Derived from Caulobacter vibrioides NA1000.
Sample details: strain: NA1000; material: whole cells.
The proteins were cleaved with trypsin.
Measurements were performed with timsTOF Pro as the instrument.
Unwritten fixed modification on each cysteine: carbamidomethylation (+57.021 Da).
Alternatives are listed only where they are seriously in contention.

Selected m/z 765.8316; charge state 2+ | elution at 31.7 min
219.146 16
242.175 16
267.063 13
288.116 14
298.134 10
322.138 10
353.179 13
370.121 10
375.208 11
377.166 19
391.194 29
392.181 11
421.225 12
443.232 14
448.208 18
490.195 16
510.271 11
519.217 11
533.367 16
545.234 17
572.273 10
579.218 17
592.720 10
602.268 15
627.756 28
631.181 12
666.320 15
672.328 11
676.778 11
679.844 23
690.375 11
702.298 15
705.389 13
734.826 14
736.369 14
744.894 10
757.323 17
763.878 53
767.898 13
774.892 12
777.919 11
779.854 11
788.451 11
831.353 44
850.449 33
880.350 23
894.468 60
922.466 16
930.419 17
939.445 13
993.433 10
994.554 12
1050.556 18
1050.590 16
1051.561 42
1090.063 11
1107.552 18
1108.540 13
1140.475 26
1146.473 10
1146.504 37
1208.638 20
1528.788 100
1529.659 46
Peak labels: y4+ at 448.21, y8+ at 880.35, y9+ +L at 993.43, y10+ +M[Oxidation] at 1140.48, y11++ +N at 627.76, b3+ +YLN at 391.19, p-NH3++ at 757.32
Leading candidate: YLNM[Oxidation]LDDAMSGER
Certainty: fairly high, 90%
Modifications: oxidation on M4
Calculated monoisotopic mass: 1529.6490 Da
Error: -0.2 ppm
Matched intensity: 12%
Bond coverage: 5 of 12
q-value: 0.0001
Species: Caulobacter vibrioides
Observed mass: 1529.649 Da
Order not shown by the fragments: Y1-L2, D6-M9, S10-R13